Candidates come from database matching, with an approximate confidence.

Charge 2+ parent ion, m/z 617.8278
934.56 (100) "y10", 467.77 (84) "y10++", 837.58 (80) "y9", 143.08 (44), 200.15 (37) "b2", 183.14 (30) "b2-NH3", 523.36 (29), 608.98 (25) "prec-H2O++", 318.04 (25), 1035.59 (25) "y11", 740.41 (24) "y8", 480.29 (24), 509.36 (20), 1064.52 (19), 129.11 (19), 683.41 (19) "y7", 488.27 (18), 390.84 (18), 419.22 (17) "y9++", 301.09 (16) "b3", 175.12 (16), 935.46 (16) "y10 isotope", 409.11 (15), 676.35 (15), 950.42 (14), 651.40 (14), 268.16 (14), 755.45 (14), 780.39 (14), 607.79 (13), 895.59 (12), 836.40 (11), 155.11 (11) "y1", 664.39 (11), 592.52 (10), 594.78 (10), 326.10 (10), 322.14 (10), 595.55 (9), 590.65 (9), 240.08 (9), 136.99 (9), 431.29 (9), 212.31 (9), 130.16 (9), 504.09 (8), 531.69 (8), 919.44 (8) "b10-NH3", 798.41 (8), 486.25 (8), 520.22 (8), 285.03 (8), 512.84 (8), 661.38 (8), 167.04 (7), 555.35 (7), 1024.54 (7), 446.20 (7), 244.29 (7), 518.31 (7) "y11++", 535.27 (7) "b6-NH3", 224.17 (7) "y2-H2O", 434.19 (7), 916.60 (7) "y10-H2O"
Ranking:
  AQTPPGPSLSGSK[Label:13C(6)15N(2)] (confidence 99%)
Monoisotopic mass: 1233.6445 Da; Cleavages seen: 6 of 12; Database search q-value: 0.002; Source protein: Serine/arginine repetitive matrix protein 2 (SRRM2, Q9UQ35); Position in protein: 1001-1013; Taxon: Homo sapiens; Precursor neutral mass: 1233.641 Da

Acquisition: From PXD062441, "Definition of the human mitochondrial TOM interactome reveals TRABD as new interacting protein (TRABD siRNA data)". The sample is from Homo sapiens. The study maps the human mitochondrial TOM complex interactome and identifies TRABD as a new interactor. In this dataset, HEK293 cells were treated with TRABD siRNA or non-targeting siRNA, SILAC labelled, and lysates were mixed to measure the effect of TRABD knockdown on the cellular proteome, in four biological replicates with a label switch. Recorded for this sample: strain: HEK293 Flp-In T-REx; material: whole cell lysate; medium: SILAC DMEM high glucose with 10% dialyzed FBS; time: 72 h after siRNA transfection; silac mix: TRABD siRNA versus non-targeting siRNA. Digested with trypsin. Acquisition: HCD on Orbitrap Ascend. MS2 resolution: low (0.5 m/z tolerance).